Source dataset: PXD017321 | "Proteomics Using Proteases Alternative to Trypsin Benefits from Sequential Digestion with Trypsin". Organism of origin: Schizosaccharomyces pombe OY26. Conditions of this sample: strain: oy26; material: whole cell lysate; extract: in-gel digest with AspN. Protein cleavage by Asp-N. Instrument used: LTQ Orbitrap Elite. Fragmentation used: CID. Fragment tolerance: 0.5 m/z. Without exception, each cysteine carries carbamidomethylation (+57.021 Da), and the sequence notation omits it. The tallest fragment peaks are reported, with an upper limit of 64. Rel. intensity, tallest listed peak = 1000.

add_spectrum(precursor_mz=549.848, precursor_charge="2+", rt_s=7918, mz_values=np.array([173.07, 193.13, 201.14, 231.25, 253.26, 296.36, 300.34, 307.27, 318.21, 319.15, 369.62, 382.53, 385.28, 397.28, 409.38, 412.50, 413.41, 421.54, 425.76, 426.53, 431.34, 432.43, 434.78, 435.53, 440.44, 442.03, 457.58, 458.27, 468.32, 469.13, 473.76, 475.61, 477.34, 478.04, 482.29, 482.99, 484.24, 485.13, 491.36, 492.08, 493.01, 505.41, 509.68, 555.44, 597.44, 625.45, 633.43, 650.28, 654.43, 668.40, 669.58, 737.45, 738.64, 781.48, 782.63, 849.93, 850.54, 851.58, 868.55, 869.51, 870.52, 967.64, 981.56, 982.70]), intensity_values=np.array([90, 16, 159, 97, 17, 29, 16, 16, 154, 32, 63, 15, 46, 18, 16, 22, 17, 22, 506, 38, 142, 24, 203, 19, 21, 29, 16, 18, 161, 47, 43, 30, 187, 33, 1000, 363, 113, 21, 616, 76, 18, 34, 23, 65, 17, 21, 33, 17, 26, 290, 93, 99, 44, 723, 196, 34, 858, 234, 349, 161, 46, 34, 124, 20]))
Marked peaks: y2 at 231.25; y3 at 318.21; y4 at 431.34; b3 at 385.28; b4 at 484.24; b5 at 555.44; b6 at 668.40; b7 at 781.48; b8 at 868.55; b8^2 at 434.78; b9 at 981.56; b9^2 at 491.36; y6-H2O at 597.44; b8-H2O at 850.54; a2 at 201.14; y4 isotope at 432.43; b4 isotope at 485.13; b6 isotope at 669.58; b7 isotope at 782.63; b8-H2O isotope at 851.58; b8 isotope at 869.51; b9 isotope at 982.70
Potential peptides:
* DLRVALLSLV [very high]
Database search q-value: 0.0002 | Protein's organism: Schizosaccharomyces pombe | Order taken from the database: D1-R3